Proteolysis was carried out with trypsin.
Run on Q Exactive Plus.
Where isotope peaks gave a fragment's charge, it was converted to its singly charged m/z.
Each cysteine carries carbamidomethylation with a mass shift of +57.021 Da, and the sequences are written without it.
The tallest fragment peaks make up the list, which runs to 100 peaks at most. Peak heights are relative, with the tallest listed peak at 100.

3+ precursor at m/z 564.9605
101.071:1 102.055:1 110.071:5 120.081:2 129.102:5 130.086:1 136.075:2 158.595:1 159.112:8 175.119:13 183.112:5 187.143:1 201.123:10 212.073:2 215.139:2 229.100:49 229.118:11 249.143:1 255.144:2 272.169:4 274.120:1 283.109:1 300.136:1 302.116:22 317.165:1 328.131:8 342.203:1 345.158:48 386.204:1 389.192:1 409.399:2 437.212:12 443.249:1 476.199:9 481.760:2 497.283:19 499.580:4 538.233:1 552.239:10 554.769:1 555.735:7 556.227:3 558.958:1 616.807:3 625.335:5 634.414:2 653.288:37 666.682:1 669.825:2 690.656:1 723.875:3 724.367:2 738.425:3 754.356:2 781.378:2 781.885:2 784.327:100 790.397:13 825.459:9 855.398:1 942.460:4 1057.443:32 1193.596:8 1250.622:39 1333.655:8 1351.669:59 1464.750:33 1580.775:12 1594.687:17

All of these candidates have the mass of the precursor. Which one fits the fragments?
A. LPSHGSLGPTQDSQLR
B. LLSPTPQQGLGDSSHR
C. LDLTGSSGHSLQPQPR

Final answer: C, LDLTGSSGHSLQPQPR. Series b and y, matched ions: 2 for A, 2 for B and 16 for C.

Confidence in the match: 99%
Explained peaks:
101.071  Q immonium
110.071  H immonium
175.119  y1
201.123  a2
229.118  b2
249.143  y4++
255.144  y2-NH3
272.169  y2
342.203  b3
443.249  b4
481.760  y8++
497.283  y4
558.958  p-H2O+++
616.807  y12-H2O++
625.335  y5
723.875  y14-H2O++
724.367  y14-NH3++
738.425  y6
781.378  y15-H2O++
781.885  y15-NH3++
790.397  y15++
825.459  y7
1193.596  y11
1250.622  y12
1333.655  y13-H2O
1351.669  y13
1464.750  y14